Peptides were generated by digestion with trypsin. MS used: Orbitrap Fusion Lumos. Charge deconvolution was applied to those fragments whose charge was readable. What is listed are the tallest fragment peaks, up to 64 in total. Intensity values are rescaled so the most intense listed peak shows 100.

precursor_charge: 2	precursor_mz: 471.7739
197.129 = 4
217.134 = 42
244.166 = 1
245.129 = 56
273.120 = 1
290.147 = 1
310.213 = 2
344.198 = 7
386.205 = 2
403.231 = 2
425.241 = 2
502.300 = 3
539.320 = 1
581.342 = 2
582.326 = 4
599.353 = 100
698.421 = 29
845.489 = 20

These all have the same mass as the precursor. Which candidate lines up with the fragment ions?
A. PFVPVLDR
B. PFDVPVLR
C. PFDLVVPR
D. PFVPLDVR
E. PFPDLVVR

A

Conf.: 99%
What each peak is:
- y2 +DR, 290.147
- y3 +L, 403.231
- y4 +V, 502.300
- y5 +P, 599.353
- y6 +V, 698.421
- y7 +F, 845.489
- b2 +PF, 245.129
- b3 +V, 344.198
- y2-NH3, 273.120
- y3-NH3, 386.205
- y5-H2O, 581.342
- y5-NH3, 582.326
- a2, 217.134
- internal-VP, 197.129
- internal-PVL, 310.213
- internal-PVLD, 425.241